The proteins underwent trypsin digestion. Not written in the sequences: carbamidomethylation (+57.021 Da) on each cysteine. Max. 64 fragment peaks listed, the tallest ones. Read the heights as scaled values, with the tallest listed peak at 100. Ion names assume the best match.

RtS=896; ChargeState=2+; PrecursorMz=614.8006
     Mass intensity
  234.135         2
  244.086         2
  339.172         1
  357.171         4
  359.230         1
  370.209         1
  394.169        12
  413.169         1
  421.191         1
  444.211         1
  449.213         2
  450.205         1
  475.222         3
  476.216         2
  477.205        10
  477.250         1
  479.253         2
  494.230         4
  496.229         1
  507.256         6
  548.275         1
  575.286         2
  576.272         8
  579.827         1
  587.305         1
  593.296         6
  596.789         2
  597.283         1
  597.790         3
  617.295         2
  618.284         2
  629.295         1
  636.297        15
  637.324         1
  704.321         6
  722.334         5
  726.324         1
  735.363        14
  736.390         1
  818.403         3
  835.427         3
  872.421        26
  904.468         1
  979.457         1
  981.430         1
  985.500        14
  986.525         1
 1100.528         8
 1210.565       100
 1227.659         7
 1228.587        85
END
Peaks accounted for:
y(3) +CSK	394.169
y(4) +I	507.256
y(5) +E	636.297
y(6) +V	735.363
y(7) +H	872.421
y(8) +I	985.500
y(9) +D	1100.528
b(2) +QD	244.086
b(3) +I	357.171
b(4) +H	494.230
b(5) +V	593.296
b(6) +E	722.334
b(7) +I	835.427
y(5)-H2O	618.284
b(4)-H2O	476.216
b(4)-NH3	477.205
b(5)-H2O	575.286
b(5)-NH3	576.272
b(6)-H2O	704.321
b(7)-NH3	818.403
p	1228.587
int(IHVE)	479.253
Proposed peptide: QDIHVEICSK - 0.99
PTMs: only the fixed ones
Monoisotopic mass: 1227.5918 Da
Share of listed intensity explained: 62%
Bond coverage: 7 of 9
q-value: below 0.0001
Precursor neutral mass: 1227.587 Da